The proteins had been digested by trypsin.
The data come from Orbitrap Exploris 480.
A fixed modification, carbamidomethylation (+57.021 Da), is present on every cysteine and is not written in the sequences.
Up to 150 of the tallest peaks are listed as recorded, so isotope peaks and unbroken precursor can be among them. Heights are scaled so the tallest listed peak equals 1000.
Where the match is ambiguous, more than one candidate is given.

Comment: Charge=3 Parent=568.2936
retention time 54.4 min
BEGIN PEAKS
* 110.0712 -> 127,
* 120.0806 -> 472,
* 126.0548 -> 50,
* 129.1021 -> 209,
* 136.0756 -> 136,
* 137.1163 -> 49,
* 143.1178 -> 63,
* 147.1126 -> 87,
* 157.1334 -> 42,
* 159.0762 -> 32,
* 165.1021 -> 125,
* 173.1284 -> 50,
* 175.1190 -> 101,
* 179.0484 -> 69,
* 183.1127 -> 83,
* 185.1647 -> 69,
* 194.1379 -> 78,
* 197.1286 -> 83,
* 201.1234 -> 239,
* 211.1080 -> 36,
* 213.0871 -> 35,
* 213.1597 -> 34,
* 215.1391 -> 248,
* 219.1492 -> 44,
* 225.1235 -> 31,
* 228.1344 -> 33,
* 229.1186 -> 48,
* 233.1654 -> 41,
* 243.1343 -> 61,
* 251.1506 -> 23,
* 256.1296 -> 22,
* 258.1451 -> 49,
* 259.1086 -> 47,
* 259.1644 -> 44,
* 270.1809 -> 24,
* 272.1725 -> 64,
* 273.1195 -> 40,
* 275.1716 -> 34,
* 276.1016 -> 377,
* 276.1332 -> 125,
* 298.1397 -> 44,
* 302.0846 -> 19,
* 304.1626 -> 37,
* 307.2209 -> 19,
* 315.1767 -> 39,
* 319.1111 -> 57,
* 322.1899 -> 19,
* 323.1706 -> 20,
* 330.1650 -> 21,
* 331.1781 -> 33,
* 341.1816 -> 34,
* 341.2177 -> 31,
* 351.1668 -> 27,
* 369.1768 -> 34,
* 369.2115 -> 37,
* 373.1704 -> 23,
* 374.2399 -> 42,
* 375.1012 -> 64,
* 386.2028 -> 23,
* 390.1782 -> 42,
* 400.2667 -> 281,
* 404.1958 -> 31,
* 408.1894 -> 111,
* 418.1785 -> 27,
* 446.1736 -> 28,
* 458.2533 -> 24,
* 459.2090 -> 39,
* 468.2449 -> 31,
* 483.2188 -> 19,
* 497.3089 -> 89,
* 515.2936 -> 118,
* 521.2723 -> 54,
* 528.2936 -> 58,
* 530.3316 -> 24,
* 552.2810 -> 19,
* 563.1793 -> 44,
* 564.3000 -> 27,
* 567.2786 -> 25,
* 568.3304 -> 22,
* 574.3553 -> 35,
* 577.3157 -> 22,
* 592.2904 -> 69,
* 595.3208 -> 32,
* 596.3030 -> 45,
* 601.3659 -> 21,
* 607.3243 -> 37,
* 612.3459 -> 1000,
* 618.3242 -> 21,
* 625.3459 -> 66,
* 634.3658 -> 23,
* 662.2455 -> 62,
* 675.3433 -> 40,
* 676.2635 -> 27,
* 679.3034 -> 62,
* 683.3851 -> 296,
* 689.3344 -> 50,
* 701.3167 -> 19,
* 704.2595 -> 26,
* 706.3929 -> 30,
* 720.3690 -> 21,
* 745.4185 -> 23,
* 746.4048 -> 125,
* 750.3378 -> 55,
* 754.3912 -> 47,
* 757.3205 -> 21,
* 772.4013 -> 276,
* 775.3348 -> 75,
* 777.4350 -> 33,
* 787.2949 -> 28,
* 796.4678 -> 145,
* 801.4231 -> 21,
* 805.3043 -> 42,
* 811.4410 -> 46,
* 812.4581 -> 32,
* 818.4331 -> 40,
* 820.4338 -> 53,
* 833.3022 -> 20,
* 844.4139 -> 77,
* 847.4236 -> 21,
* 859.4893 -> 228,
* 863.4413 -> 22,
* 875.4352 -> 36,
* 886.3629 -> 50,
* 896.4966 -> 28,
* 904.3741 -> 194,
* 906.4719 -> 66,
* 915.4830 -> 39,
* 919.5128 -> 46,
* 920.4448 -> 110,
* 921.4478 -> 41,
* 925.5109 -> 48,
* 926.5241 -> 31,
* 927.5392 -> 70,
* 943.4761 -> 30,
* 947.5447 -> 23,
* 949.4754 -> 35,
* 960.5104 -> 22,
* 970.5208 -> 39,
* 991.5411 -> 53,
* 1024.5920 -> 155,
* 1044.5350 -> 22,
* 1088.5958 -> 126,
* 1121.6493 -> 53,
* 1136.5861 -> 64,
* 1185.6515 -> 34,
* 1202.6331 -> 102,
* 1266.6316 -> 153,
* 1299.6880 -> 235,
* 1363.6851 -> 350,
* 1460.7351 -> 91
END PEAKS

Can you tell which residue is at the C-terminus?
Cysteine, C.

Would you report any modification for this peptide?
Yes (oxidation on M6).

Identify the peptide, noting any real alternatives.
ELPPPM[Oxidation]LHPGTLKPC
How sure: very high, 98%

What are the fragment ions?
110.07 imm(H), 179.05 y1, 215.14 a2, 225.12 b2-H2O, 243.13 b2, 256.13 PGT internal, 276.10 y2, 369.21 PGTL internal, 404.20 y3, 497.31 PGTLK internal, 552.28 PPPM[Oxidation]L internal, 592.29 PPM[Oxidation]LH internal, 618.32 y5, 675.34 y6, 754.39 y7-H2O, 772.40 y7, 1202.63 y11-CH4SO, 1266.63 y11, 1299.69 b12, 1363.69 y12, 1460.74 y13

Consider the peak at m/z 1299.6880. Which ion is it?
The peak at m/z 1299.6880 is the ion b12, which here means the first 12 residues (ELPPPMLHPGTL), charge 1+.

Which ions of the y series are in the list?
y1, y2, y3, y5, y6, y7, y11, y12 and y13.

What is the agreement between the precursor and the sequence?
Using the theoretical m/z of 568.2934, one obtains an error of +0.4 ppm.

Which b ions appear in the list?
b2 and b12.